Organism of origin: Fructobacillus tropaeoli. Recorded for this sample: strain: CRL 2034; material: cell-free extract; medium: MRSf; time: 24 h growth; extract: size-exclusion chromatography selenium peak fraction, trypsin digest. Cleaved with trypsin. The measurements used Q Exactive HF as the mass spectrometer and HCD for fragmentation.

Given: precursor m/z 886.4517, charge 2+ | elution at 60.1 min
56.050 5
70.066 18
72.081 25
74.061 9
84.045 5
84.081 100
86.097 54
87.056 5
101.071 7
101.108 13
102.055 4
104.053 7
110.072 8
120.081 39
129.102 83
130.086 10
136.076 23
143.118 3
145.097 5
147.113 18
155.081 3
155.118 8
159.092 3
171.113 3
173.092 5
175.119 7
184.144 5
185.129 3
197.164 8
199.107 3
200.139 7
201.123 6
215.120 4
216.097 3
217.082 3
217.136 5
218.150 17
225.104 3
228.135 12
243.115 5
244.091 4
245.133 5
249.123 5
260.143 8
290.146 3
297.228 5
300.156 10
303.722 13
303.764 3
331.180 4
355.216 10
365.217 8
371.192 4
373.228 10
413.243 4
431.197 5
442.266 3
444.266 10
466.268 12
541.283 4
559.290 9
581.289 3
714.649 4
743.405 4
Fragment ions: 147.113 (y1 +K) | 218.150 (y2 +A) | 365.217 (y3 +F) | 466.268 (y4 +T) | 581.289 (y5 +D) | 260.143 (b2 +KM) | 373.228 (b3 +L) | 444.266 (b4 +A) | 559.290 (b5 +D) | 743.405 (b7 +LA) | 129.102 (y1-18) | 130.086 (y1-17) | 200.139 (y2-18) | 201.123 (y2-17) | 243.115 (b2-17) | 355.216 (b3-18) | 541.283 (b5-18) | 101.108 (a1) | 300.156 (internal LAD) | 371.192 (internal ADLA) | 431.197 (internal MLAD) | 72.081 (imm V) | 74.061 (imm T) | 84.081 (imm K-17) | 86.097 (imm L/I) | 104.053 (imm M) | 120.081 (imm F)
First choice: KMLADLAVSDFDTFAK (99%)
Modified residues: none; Chemical formula: C80H126N18O25S; Theoretical neutral mass: 1770.8862 Da; Matched intensity: 70%; Bonds covered: 10 of 15; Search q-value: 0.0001; From protein: Large ribosomal subunit protein bL20 (rplT, A0A3F3H048); Order taken from the database: K1-M2, L6-A7, V8-F11